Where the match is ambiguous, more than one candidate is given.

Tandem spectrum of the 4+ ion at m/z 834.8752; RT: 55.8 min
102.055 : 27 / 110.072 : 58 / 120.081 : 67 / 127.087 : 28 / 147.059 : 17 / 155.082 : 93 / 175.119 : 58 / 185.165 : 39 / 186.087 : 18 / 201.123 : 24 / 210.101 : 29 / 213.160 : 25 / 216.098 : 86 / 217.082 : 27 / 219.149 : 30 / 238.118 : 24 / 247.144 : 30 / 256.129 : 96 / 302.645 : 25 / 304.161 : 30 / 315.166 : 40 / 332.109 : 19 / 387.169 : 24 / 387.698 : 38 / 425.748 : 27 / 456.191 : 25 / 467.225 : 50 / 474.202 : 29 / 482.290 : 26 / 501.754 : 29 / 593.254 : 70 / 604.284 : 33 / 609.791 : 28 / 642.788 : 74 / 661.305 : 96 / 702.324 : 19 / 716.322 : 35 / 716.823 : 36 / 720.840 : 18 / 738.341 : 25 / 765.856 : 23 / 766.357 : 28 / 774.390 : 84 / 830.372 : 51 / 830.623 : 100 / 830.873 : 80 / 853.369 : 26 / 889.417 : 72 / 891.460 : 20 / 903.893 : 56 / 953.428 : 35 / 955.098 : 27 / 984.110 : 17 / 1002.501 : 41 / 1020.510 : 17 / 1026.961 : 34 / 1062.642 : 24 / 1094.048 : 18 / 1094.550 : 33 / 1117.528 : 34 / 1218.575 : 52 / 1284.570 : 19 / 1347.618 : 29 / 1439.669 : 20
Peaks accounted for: 175.119 = y1 +R; 304.161 = y2 +E; 467.225 = y3 +Y; 604.284 = y4 +H; 302.645 = y4^2; 661.305 = y5 +G; 774.390 = y6 +L; 387.698 = y6^2; 889.417 = y7 +D; 1002.501 = y8 +L; 501.754 = y8^2; 1117.528 = y9 +D; 1218.575 = y10 +T; 609.791 = y10^2; 1347.618 = y11 +E; 738.341 = y13^2 +GA; 853.369 = y15^2 +DD; 903.893 = y16^2 +T; 953.428 = y17^2 +V; 1026.961 = y18^2 +F; 955.098 = y25^3; 984.110 = y26^3 +S; 155.082 = b2 +PG; 256.129 = b3 +T; 387.169 = b4 +M; 474.202 = b5 +S; 593.254 = b11^2; 1284.570 = b12 +V; 642.788 = b12^2; 716.322 = b13^2 +F; 765.856 = b14^2 +V; 238.118 = b3-18; 456.191 = b5-18; 127.087 = a2; 830.372 = p-18^4; 830.623 = p-17^4; 201.123 = int. VT; 217.082 = int. TD; 219.149 = int. VF-28; 247.144 = int. VF; 332.109 = int. TDD; 102.055 = imm(E); 110.072 = imm(H); 120.081 = imm(F); 716.823 = b13^2 iso1; 766.357 = b14^2 iso1; 830.873 = p-17^4 iso1
Putative peptide: PGTMSPYQHGEVFVTDDGAETDLDLGHYER
Est. probability: 0.99
PTMs: none
Chemical formula: C144H210N38O52S
Monoisotopic mass: 3335.4677 Da
Precursor error: +1.2 ppm
Protein match: CTP synthase (pyrG, P13242)
Species: Bacillus subtilis
Neutral mass: 3335.472 Da
Cleavage: one end was not made by the enzyme

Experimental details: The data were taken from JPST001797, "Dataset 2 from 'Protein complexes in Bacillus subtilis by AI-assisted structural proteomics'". Organism: Bacillus subtilis subsp. subtilis str. 168. Sample conditions: strain: 168; material: cell debris (insoluble fraction); treatment: in-cell crosslinking with DSSO; fraction: SCX 4, SEC 7. Cleavage enzyme: trypsin. Tandem mass spectra were obtained on Q Exactive HF.